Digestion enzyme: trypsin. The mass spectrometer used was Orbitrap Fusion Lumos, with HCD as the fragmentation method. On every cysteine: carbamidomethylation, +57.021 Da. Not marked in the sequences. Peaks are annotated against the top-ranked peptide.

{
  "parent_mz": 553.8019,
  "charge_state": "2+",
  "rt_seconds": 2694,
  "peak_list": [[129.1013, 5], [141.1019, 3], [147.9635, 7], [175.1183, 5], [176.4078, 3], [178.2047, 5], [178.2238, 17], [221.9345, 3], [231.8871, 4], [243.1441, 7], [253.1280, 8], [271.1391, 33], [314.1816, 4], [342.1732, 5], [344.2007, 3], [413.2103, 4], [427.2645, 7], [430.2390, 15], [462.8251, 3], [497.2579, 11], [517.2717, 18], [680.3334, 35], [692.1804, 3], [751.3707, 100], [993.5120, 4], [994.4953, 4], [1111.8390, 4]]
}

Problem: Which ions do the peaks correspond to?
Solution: y1 at 175.1183, internal K(gg)A at 314.1816, y4-NH3 at 413.2103, b3 at 427.2645, y4 at 430.2390, y8(2+) at 497.2579, y5 at 517.2717, y6 at 680.3334, y7 at 751.3707, y8 at 993.5120

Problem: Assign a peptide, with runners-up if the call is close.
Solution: LK(gg)AYSPASR (firm, 99%)

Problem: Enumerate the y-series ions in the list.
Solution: y1, y4, y5, y6, y7 and y8.

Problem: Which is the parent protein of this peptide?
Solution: E3 ubiquitin-protein ligase RNF213 (RNF213, Q63HN8), residues 4205 to 4213.

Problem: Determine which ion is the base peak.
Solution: The ion at m/z 751.3707 is y7, corresponding to the last 7 residues (AYSPASR), charge 1+.